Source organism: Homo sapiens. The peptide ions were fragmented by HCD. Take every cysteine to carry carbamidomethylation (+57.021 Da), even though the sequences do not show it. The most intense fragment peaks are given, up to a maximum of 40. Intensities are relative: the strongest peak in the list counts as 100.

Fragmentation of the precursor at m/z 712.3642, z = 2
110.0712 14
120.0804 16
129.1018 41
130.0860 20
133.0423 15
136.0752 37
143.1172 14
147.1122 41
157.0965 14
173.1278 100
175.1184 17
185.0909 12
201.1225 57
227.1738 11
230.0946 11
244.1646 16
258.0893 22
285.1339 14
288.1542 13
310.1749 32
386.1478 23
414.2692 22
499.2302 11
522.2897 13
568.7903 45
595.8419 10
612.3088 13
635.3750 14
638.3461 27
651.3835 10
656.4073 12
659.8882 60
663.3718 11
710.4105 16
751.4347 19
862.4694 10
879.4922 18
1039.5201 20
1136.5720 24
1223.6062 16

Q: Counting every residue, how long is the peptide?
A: Its length is 12 residues.

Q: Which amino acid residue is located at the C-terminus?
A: It is lysine (K).

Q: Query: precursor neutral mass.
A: 1422.714 Da, calculated as (m/z − 1.00728) × 2.

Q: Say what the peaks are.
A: 129.1018 = y1-18 | 130.0860 = y1-17 | 133.0423 = imm. C(cam) | 136.0752 = imm. Y | 147.1122 = y1 | 157.0965 = internal SP-28 | 173.1278 = a2 | 185.0909 = internal SP | 201.1225 = b2 | 230.0946 = internal PC-28 | 258.0893 = internal PC | 288.1542 = b3 | 310.1749 = y2 | 386.1478 = internal PCQ | 499.2302 = internal PCQI | 568.7903 = y9^2+ | 612.3088 = y10^2+ | 638.3461 = y5 | 751.4347 = y6 | 862.4694 = y7-17 | 879.4922 = y7 | 1039.5201 = y8 | 1136.5720 = y9 | 1223.6062 = y10

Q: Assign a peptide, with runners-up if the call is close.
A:
#1 SISPCQISQIYK 99%

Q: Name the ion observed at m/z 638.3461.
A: m/z 638.3461, ion y5, the last 5 residues (SQIYK), charge 1+.

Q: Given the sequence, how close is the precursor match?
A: Using the theoretical m/z of 712.3661, one obtains an error of -2.7 ppm.

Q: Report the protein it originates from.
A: Alpha-globin transcription factor CP2 (TFCP2, Q12800), residues 449 to 460.

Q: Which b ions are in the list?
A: b2 and b3.